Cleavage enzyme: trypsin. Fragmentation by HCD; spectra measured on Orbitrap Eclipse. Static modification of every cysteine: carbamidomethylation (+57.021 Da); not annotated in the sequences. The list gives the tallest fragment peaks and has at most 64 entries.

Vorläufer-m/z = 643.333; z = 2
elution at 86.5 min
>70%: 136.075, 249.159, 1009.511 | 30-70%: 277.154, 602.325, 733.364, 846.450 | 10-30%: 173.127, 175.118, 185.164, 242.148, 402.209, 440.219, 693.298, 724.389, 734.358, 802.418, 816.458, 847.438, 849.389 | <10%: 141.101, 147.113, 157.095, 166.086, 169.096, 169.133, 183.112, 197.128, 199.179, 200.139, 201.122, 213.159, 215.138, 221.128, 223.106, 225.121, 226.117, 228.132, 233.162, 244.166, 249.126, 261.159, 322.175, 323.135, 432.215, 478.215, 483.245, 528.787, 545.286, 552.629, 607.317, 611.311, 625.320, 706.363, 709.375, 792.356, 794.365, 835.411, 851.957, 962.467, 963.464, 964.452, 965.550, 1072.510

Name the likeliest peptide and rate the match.
YIYIMGIQER
P(correct): 99%

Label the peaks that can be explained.
136.075 (Y immonium), 175.118 (y(1)), 242.148 (int IQ), 249.159 (a(2)), 277.154 (b(2)), 432.215 (y(3)), 440.219 (b(3)), 602.325 (y(5)), 733.364 (y(6)), 846.450 (y(7)), 1009.511 (y(8))

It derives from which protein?
Malic enzyme (Me2, A0A9J7FCB0), residues 164 to 173.

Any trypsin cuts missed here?
None were missed.